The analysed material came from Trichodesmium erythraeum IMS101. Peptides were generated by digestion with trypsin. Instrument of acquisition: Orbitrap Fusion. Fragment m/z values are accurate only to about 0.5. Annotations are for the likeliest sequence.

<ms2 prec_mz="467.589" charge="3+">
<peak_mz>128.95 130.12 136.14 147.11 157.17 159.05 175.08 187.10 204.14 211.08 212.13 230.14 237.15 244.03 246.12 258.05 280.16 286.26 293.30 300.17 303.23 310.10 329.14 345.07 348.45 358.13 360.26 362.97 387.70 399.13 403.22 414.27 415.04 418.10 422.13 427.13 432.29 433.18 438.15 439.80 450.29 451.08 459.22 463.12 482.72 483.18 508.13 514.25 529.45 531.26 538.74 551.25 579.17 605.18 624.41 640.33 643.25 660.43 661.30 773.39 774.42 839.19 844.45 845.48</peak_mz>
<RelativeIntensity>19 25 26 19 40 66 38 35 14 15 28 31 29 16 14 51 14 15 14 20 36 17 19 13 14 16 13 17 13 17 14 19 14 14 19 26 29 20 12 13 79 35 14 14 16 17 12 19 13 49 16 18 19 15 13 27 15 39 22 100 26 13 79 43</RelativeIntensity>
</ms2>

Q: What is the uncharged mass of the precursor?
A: The neutral mass is 1399.745 Da, from (m/z − 1.00728) × 3.

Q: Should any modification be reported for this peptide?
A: None.

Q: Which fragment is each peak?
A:
y1 +R	175.08
y2 +K	303.23
y3 +E	432.29
y4 +V	531.26
y5 +E	660.43
y6 +I	773.39
y7 +A	844.45
y9++ +AW	551.25
b2 +DA	187.10
b3 +I	300.17
y1-H2O	157.17
W immonium	159.05
y5 iso1	661.30
y6 iso1	774.42
y7 iso1	845.48

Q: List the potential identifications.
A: DAIAWAIEVEKR
Probability correct: 99%
Other possibilities: nothing close

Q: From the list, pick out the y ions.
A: y1, y2, y3, y4, y5, y6, y7 and y9.

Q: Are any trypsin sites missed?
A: Yes: after K11 (1 in all).

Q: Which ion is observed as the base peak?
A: At m/z 773.39 the ion is y6, which denotes the last 6 residues (IEVEKR), charge 1+.